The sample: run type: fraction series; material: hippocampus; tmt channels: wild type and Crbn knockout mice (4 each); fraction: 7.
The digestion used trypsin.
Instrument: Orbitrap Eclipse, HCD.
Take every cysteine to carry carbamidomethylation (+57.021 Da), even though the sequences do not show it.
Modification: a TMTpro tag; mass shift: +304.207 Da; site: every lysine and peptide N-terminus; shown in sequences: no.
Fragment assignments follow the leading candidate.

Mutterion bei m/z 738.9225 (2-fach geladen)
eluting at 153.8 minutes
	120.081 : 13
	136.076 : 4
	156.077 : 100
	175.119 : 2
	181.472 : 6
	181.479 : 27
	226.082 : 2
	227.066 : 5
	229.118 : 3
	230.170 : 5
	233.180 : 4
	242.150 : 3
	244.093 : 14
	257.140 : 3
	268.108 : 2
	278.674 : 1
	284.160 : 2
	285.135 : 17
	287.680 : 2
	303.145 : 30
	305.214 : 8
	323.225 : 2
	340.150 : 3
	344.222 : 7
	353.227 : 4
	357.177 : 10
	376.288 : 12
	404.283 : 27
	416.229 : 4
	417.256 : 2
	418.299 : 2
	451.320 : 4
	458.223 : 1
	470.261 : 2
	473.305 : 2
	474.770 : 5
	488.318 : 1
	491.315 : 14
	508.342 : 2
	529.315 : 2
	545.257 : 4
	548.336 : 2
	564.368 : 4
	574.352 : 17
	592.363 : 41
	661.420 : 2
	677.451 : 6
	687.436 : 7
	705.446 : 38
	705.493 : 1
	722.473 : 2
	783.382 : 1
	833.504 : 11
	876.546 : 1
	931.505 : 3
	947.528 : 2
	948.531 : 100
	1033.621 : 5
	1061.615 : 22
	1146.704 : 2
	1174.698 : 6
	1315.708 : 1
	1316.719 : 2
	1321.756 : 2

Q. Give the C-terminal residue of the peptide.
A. Histidine, symbol H.

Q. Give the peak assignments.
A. {"156.077": "y1", "303.145": "y2", "416.229": "y3", "529.315": "y4", "404.283": "b1", "491.315": "b2", "592.363": "b3", "705.446": "b4", "833.504": "b5", "948.531": "b6", "1061.615": "b7", "1174.698": "b8", "1321.756": "b9", "285.135": "y2-18", "473.305": "b2-18", "574.352": "b3-18", "687.436": "b4-18", "931.505": "b6-17", "376.288": "a1", "564.368": "a3", "677.451": "a4", "1033.621": "a7", "1146.704": "a8", "229.118": "DL internal", "242.150": "LQ internal", "244.093": "QD internal", "357.177": "LQD internal", "458.223": "TLQD internal", "470.261": "LQDL internal", "120.081": "imm. F", "305.214": "cleaved tag"}

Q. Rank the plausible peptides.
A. VSTLQDLLFH (almost certain)

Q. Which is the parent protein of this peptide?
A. C-terminal-binding protein 1 (CTBP1, Q13363, Homo sapiens), residues 220 to 229 (not unique: other genes encoding it, 1).

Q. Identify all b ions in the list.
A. b1, b2, b3, b4, b5, b6, b7, b8 and b9.

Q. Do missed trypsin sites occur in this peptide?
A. None were missed.

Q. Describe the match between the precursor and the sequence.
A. The calculated m/z is 738.9227, so the error is -0.3 ppm.